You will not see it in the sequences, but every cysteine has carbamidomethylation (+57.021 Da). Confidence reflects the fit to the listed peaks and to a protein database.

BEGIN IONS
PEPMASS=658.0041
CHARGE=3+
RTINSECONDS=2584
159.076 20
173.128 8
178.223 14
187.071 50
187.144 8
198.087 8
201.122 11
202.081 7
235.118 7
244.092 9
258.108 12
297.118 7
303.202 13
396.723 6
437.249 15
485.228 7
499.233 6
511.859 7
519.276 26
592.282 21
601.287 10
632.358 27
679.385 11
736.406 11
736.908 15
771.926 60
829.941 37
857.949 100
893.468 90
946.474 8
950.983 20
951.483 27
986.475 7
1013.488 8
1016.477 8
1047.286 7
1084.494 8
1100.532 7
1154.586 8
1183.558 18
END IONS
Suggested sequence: ADAGDANERVDLLISEGVK, probability 99%
Molecular formula: C82H138N24O32
Calculated monoisotopic mass: 1970.9909 Da
Mass error: -0.2 ppm
Explained intensity: 69%
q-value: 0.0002
From protein: Oxidoreductase, 2-nitropropane dioxygenase family protein (MSMEG_6004, A0R4Z2)
Protein's organism: Mycolicibacterium smegmatis
Ion assignments:
y3 303.202
y5 519.276
y6 632.358
y12^2+ 679.385
y13^2+ 736.406
y14^2+ 771.926
y16^2+ 857.949
y17^2+ 893.468
y18^2+ 950.983
b2 187.071
b3 258.108
b4-H2O 297.118
a2 159.076
IS-CO internal 173.128
IS internal 201.122
NE internal 244.092
y13^2+ 13C 736.908
y18^2+ 13C 951.483

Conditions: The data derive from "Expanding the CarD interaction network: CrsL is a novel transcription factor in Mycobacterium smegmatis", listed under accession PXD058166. The sample originates from Mycolicibacterium smegmatis. Experimental condition: material: cells; genotype: wild type (untagged); time: stationary phase (24 h); medium: Middlebrook 7H9 with 0.2% glycerol and 0.05% Tween 80; extract: anti-FLAG immunoprecipitation eluate. Cleavage enzyme: trypsin. MS2 spectra: HCD, acquired on Orbitrap Fusion Lumos.